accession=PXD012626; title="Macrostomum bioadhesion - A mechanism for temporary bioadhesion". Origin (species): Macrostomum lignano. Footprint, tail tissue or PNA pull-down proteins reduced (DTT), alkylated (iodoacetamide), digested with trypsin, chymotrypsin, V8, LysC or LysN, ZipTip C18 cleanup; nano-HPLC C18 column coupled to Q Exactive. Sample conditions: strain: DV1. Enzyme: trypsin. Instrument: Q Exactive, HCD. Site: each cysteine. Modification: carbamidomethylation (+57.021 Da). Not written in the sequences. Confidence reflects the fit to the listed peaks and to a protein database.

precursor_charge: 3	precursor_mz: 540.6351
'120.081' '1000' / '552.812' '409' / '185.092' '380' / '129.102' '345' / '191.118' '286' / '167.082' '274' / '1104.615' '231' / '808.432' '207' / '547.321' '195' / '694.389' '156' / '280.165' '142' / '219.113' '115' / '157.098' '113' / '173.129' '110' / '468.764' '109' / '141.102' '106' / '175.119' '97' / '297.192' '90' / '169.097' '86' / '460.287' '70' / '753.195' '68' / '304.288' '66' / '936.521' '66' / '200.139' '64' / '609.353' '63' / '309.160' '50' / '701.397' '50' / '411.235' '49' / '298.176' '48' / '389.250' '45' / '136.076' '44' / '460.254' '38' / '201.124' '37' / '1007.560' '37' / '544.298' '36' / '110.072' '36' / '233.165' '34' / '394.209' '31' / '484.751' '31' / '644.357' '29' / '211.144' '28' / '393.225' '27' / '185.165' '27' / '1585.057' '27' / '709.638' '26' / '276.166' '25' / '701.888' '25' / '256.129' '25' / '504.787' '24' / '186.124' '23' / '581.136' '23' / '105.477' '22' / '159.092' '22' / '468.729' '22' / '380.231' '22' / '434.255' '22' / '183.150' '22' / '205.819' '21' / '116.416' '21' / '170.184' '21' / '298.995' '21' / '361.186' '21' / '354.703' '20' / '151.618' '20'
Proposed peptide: FAPSIPAKNFSALTR
Conf.: almost certain, 99%
PTMs: none
Formula: C75H118N20O20
Intensity explained: 81%
Backbone bonds with an ion: 12 of 14
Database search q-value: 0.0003
Labelled peaks: 175.119 [y(1)]; 276.166 [y(2)]; 389.250 [y(3)]; 460.287 [y(4)]; 547.321 [y(5)]; 694.389 [y(6)]; 808.432 [y(7)]; 936.521 [y(8)]; 468.764 [y(8)++]; 1007.560 [y(9)]; 1104.615 [y(10)]; 552.812 [y(10)++]; 609.353 [y(11)++]; 701.397 [y(13)++]; 219.113 [b(2)]; 186.124 [y(3)-H2O++]; 460.254 [y(8)-NH3++]; 544.298 [y(10)-NH3++]; 644.357 [y(12)-NH3++]; 191.118 [a(2)]; 141.102 [int(AP-CO)]; 157.098 [int(PS-CO)]; 167.082 [int(PS-H2O)]; 169.097 [int(AP)]; 173.129 [int(SI-CO)]; 183.150 [int(IP-CO)]; 185.092 [int(PS)]; 200.139 [int(AK)]; 201.124 [int(SI)]; 211.144 [int(IP)]; 256.129 [int(APS)]; 280.165 [int(PSI-H2O)]; 297.192 [int(PAK)]; 298.176 [int(PSI)]; 411.235 [int(PAKN)]; 120.081 [F immonium]